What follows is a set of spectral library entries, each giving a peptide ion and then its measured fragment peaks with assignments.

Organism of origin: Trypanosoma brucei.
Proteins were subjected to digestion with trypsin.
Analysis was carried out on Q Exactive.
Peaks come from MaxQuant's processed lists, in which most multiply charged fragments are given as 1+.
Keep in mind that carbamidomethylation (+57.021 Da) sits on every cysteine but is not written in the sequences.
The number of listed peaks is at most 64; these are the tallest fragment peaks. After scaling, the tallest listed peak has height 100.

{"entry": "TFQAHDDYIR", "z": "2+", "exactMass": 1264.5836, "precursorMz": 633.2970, "peaks": [[101.0715,50,"imm(Q)"],[102.0556,32],[110.0719,62,"imm(H)"],[112.0876,10,"imm(R-NH3)"],[115.0871,10],[116.0708,10],[120.0812,52,"imm(F)"],[129.1026,68],[130.0863,15],[136.0761,34,"imm(Y)"],[145.0975,8],[147.1128,28],[169.0607,14],[171.0765,13],[173.0928,16],[173.1290,34],[175.1194,95,"y1"],[183.1129,11],[187.0717,22],[187.1081,12],[189.0866,14],[201.1234,36],[215.1389,11],[217.0819,8],[221.1284,86,"a2"],[229.1189,15],[232.0758,29],[240.1343,25],[249.1239,18,"b2"],[251.1504,18],[268.1296,13],[286.1405,9],[333.1931,10],[361.1342,8],[377.1826,18,"b3"],[391.1943,16],[451.2676,31,"y3"],[500.2347,16,"y8-H2O 2+"],[504.2758,21],[511.4563,11],[512.7061,27],[534.2308,20],[557.8752,15],[559.2869,42],[566.2980,23,"y4"],[567.7468,11],[681.3174,33,"y5"],[720.3513,81],[723.3400,15],[762.3351,10],[818.3806,100,"y6"],[821.3573,18],[849.3975,77],[859.4429,20],[876.4103,15],[889.4162,79,"y7"],[922.4339,16],[923.4253,31],[950.3956,16],[978.4385,70],[1000.4483,77,"y8-NH3"],[1017.4833,34,"y8"],[1036.4971,20],[1164.5514,19,"y9"]]}
Match confidence: near certain